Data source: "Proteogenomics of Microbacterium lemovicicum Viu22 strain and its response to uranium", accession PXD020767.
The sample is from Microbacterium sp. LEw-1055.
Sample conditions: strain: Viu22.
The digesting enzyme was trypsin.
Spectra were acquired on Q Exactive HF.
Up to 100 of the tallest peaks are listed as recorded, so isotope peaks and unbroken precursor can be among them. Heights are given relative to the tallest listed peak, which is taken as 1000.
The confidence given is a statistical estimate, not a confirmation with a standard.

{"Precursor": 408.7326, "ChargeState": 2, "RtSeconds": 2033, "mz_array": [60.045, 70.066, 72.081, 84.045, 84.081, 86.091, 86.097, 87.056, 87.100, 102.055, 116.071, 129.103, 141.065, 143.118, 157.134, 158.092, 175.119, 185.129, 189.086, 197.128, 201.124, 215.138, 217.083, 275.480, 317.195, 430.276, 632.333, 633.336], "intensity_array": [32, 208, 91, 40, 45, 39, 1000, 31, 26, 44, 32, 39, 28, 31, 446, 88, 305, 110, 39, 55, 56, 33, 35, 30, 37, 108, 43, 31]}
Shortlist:
- ALSDLAAR (95%)
Modified residues: none
Precursor error: +0.6 ppm
Explained intensity: 74%
Neutral mass: 815.451 Da
Interpreted peaks:
m/z 86.097: immonium L/I
m/z 157.134: a2
m/z 175.119: y1
m/z 185.129: b2
m/z 430.276: y4
m/z 158.092: y1-NH3
m/z 201.124: internal-LS
m/z 632.333: y6
m/z 317.195: y3
m/z 60.045: immonium S
m/z 633.336: y6 iso1
m/z 87.100: immonium L/I iso1